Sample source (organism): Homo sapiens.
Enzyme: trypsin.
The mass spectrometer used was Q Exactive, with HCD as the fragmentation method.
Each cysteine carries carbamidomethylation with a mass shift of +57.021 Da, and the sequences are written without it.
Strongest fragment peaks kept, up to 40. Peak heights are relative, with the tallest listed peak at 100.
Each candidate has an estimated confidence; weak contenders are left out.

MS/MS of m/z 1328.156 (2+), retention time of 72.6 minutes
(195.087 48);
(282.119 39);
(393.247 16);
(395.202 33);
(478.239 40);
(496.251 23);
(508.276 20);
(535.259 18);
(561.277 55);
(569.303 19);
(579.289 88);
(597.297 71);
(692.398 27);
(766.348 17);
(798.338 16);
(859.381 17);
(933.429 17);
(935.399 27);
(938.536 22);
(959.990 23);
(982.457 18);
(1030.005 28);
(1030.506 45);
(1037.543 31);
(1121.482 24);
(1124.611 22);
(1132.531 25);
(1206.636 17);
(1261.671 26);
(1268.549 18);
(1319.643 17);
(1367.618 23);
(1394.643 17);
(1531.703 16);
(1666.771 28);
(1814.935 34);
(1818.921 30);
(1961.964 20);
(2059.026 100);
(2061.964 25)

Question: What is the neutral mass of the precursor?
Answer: Using (m/z − 1.00728) × 2, the mass is 2654.297 Da.

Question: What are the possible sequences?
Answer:
* HGSLTTPPCTENVHWFVLADFVK	99%

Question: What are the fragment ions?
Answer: [(195.087, "b2"), (282.119, "b3"), (393.247, "y3"), (395.202, "b4"), (478.239, "b5-H2O"), (496.251, "b5"), (508.276, "y4"), (569.303, "a6"), (579.289, "b6-H2O"), (597.297, "b6"), (692.398, "y6"), (766.348, "b14 2+"), (859.381, "b15 2+"), (933.429, "b9-H2O"), (938.536, "y8"), (982.457, "b17 2+"), (1030.005, "y17 2+"), (1030.506, "y17 2+ iso1"), (1124.611, "y9"), (1261.671, "y10"), (1319.643, "precursor-NH3 2+"), (1394.643, "b13"), (1531.703, "b14"), (1961.964, "y16"), (2059.026, "y17")]

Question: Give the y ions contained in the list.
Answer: y3, y4, y6, y8, y9, y10, y16 and y17.

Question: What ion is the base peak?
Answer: Ion y17 is the peak at m/z 2059.026: the last 17 residues (PPCTENVHWFVLADFVK), charge 1+.

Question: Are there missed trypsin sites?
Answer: Missed sites: 0.